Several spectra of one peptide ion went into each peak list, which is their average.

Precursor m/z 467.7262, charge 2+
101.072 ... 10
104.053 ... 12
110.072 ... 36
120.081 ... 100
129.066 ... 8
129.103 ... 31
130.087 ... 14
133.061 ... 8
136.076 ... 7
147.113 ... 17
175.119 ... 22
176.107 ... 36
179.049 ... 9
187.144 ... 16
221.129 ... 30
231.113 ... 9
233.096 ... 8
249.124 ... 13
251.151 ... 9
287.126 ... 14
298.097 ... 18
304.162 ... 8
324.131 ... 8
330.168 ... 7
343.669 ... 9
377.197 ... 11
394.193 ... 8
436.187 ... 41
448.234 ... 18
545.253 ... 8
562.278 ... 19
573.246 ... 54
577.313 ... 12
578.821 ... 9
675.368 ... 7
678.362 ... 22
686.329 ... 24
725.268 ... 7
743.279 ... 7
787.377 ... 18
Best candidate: FTIHC[Carbamidomethyl]EK (99%)
Modified residues: carbamidomethylation on C5
Share of listed intensity explained: 62%
Residues the ladder does not order: C5-E6
Labelled peaks: 147.113: y1; 436.187: y3; 573.246: y4; 287.126: y4^2; 686.329: y5; 343.669: y5^2; 787.377: y6; 394.193: y6^2; 249.124: b2; 129.103: y1-18; 130.087: y1-17; 231.113: b2-18; 221.129: a2; 251.151: int(IH); 298.097: int(HC[Carbamidomethyl]); 110.072: immonium H; 120.081: immonium F

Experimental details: The sample originates from Escherichia coli. Fragmented using HCD.